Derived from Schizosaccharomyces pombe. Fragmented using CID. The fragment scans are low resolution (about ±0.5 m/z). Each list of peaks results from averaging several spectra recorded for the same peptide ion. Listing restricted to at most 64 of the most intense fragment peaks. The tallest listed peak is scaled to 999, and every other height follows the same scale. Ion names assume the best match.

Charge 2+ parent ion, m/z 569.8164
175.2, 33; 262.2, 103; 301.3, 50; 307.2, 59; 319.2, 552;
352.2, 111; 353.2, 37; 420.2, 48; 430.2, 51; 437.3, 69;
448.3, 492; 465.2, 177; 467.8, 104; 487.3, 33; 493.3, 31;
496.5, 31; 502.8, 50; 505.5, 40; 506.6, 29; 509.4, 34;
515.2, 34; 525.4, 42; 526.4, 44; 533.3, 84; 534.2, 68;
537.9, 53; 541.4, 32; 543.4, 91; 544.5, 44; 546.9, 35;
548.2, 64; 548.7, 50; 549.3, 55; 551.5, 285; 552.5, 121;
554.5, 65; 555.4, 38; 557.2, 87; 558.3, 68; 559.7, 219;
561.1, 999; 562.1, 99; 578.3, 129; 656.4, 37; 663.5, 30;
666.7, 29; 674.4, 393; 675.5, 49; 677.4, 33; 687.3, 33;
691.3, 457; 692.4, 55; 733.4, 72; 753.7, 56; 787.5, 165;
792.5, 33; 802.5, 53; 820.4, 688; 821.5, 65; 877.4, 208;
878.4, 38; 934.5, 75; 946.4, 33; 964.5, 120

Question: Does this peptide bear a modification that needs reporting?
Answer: No reportable modification.

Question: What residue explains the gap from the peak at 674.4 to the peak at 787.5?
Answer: Gap: 113.1 | Match: leucine or isoleucine (L/I) | Residue mass: 113.1

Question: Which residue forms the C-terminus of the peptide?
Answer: It is arginine (R).

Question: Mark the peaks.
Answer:
| m/z | ion |
|---|---|
| 820.4 | b7 |
| 319.2 | y3 |
| 448.3 | y4 |
| 691.3 | b6 |
| 674.4 | y6 |
| 877.4 | b8 |
| 465.2 | b4 |
| 787.5 | y7 |
| 578.3 | b5 |
| 964.5 | b9 |
| 352.2 | b3 |
| 467.8 | y8^2+ |
| 262.2 | y2 |
| 543.4 | y5-H2O |
| 934.5 | y8 |
| 437.3 | a4 |
| 821.5 | b7 isotope |
| 692.4 | b6 isotope |
| 802.5 | b7-H2O |
| 430.2 | y4-H2O |
| 675.5 | y6 isotope |
| 544.5 | y5-H2O isotope |
| 878.4 | b8 isotope |
| 656.4 | y6-H2O |
| 353.2 | b3 isotope |
| 175.2 | y1 |
| 946.4 | b9-H2O |

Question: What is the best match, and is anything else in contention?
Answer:
#1 GFFLLIEGSR: very high, 99%

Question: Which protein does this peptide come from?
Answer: Alkaline phosphatase (SPBC14F5.13c, O60109), residues 300 to 309.

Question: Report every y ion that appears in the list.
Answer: y1, y2, y3, y4, y6, y7 and y8.

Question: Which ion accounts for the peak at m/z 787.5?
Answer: The peak at m/z 787.5 is the ion y7, which here means the last 7 residues (LLIEGSR), charge 1+.